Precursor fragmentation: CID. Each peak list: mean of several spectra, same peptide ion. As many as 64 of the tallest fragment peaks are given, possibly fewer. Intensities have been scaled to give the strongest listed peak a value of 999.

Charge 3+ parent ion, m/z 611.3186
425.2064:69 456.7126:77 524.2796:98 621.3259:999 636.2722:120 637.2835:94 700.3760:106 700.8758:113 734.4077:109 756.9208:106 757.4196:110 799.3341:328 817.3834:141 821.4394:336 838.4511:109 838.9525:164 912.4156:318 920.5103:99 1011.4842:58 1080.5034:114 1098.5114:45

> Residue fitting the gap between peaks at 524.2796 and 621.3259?
Measured gap 97.0463 versus residue mass 97.0528: a match to proline (P).

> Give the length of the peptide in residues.
Number of residues: 15.

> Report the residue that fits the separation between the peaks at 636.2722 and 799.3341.
The residue mass of tyrosine (Y) is 163.0633, which matches the gap of 163.0619.

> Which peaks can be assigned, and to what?
425.2064 y3 +SYR; 524.2796 y4 +V; 621.3259 y5 +P; 734.4077 y6 +L; 821.4394 y7 +S; 920.5103 y8 +V; 636.2722 b5; 799.3341 b6 +Y; 912.4156 b7 +L; 456.7126 b7^2+; 1011.4842 b8 +V; 1098.5114 b9 +S; 1080.5034 b9-H2O; 637.2835 b5 isotope

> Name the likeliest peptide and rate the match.
KEC[Carbamidomethyl]AFYLVSLPVSYR
Confidence in the match: 99%